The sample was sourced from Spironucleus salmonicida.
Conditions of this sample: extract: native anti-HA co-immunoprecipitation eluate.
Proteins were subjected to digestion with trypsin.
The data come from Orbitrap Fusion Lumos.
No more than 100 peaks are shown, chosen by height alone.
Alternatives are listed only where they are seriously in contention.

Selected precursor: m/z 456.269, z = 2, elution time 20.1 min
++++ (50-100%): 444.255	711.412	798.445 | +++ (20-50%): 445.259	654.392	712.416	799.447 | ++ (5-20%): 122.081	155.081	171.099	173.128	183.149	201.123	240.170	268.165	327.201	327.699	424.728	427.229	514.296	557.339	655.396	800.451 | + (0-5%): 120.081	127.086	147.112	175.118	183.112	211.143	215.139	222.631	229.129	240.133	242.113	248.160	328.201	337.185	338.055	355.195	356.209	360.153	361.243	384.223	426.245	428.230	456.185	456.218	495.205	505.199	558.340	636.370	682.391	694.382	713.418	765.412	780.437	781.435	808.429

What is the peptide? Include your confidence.
1. ISGPIPTAR, 99%

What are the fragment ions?
175.118: y1 | 444.255: y4 | 222.631: y4(2+) | 557.339: y5 | 654.392: y6 | 711.412: y7 | 356.209: y7(2+) | 798.445: y8 | 201.123: b2 | 355.195: b4 | 229.129: y2-NH3 | 426.245: y4-H2O | 427.229: y4-NH3 | 694.382: y7-NH3 | 780.437: y8-H2O | 183.112: b2-H2O | 240.133: b3-H2O | 337.185: b4-H2O | 173.128: a2 | 327.201: a4 | 127.086: internal GP-CO | 155.081: internal GP | 183.149: internal PI-CO | 211.143: internal PI | 242.113: internal SGP | 268.165: internal GPI | 328.201: a4+i | 428.230: y4-NH3+i | 445.259: y4+i | 558.340: y5+i | 655.396: y6+i | 712.416: y7+i | 713.418: y7+2i | 781.435: y8-H2O+i | 799.447: y8+i | 800.451: y8+2i

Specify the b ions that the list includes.
b2 and b4.

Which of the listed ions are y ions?
y1, y4, y5, y6, y7 and y8.